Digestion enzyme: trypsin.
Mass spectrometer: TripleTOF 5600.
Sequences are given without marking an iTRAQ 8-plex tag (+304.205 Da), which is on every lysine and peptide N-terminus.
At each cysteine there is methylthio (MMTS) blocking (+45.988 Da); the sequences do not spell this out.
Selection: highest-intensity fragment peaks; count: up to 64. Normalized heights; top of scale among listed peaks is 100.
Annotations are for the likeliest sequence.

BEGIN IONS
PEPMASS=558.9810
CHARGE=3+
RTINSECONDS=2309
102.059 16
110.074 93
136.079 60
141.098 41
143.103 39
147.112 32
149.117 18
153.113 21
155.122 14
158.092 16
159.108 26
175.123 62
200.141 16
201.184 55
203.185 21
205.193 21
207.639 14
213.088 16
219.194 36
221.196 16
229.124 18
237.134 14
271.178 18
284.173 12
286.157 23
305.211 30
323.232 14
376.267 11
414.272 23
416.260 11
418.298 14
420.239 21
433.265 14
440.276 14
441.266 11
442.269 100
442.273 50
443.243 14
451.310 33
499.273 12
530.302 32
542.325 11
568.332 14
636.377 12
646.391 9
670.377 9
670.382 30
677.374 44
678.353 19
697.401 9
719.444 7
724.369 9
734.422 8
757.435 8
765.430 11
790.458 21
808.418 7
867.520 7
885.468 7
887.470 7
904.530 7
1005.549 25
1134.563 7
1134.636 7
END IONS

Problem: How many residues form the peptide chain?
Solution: 11 residues.

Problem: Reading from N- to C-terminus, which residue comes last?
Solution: It is arginine (R).

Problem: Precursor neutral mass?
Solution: 1673.921 Da, found by subtracting 1.00728 from the m/z and multiplying the difference by 3.

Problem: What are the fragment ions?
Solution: 416.260 (y_3+ +IQR), 530.302 (y_4+ +N), 677.374 (y_5+ +F), 790.458 (y_6+ +L), 1005.549 (y_8+ +TN), 442.273 (b_1+ +H), 271.178 (b_2++ +V), 670.382 (b_3+ +E), 885.468 (b_5+ +TN), 443.243 (b_5++), 158.092 (y_1-NH3+), 887.470 (y_7-NH3+), 678.353 (b_9-NH3++), 414.272 (a_1+), 110.074 (immonium H), 305.211 (tag ion)

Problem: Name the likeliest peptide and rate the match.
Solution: HVETNLFNIQR
Assignment confidence: 99%